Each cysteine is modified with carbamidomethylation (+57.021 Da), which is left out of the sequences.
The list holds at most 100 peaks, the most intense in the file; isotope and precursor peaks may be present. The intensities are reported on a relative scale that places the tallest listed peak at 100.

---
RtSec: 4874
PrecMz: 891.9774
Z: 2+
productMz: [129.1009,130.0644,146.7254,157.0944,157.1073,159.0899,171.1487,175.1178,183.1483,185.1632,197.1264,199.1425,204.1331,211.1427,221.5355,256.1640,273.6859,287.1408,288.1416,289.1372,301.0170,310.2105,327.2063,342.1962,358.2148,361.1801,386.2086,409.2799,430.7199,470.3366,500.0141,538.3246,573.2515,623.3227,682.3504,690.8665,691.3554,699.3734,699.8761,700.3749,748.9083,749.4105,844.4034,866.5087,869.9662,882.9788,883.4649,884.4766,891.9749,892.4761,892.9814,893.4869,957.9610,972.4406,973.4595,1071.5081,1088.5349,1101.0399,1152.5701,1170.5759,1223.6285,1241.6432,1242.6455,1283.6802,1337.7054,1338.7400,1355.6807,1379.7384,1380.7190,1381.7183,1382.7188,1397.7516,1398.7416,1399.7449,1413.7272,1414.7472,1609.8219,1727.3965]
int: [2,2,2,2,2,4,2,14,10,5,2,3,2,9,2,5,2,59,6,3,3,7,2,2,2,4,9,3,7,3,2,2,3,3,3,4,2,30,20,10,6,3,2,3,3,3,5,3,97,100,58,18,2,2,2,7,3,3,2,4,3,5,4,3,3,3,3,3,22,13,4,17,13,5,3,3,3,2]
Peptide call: [Acetyl]-MLVPIVVEQTNRGER (confidence 0.90)
PTMs: acetylation on the N-terminus
Precursor error: -3.1 ppm
Matched intensity: 81%
Bonds covered: 6 of 14
Protein: ATP-dependent Clp protease proteolytic subunit (clpP, A0A0K2G6Z7)
Organism: Nitrospira moscoviensis
Observed mass: 1781.940 Da
Residues the ladder does not order: M1-L2, P4-V6, V7-E8, Q9-R12, G13-E14
Explained peaks:
- precursor++ isotope, 892.48
- precursor++, 891.97
- b_2+, 287.14
- precursor++ 2nd isotope, 892.98
- y_12++, 699.37
- y_12-NH3+, 1380.72
- y_12++ isotope, 699.88
- precursor++ 3rd isotope, 893.49
- y_12+, 1397.75
- y_1+, 175.12
- y_12-NH3+ isotope, 1381.72
- y_12++ 2nd isotope, 700.37
- int(PI-CO), 183.15
- b_3+, 386.21
- int(PI), 211.14
- int(LVP), 310.21
- y_7++, 430.72
- y_9-NH3+, 1071.51
- b_2+ isotope, 288.14
- y_13++, 748.91
- precursor-NH3++, 883.46
- y_3+, 361.18
- y_12-NH3+ 2nd isotope, 1382.72
- y_12-NH3++, 690.87
- y_10-NH3+, 1170.58
- int(VV), 199.14
- y_13++ isotope, 749.41
- int(VPIV), 409.28
- y_12-H2O+, 1379.74
- y_9+, 1088.53
- int(VV-CO), 171.15
- y_8-NH3+, 972.44
- a_3+, 358.21
- int(PIVVE), 538.32
- y_1-H2O+, 157.11
- int(VP), 197.13

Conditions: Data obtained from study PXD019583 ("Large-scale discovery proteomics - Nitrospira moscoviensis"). Organism: Nitrospira moscoviensis. Conditions of this sample: run type: fraction series; strain: M-1; genome: NZ_CP011801.1; material: cells; medium: NOB mineral salts medium with nitrite; setting: membrane bioreactor, steady state; extract: soluble protein fraction, high pH reversed-phase fractionated; fraction: high pH fraction 7. Digestion was done with trypsin. MS used: Q Exactive.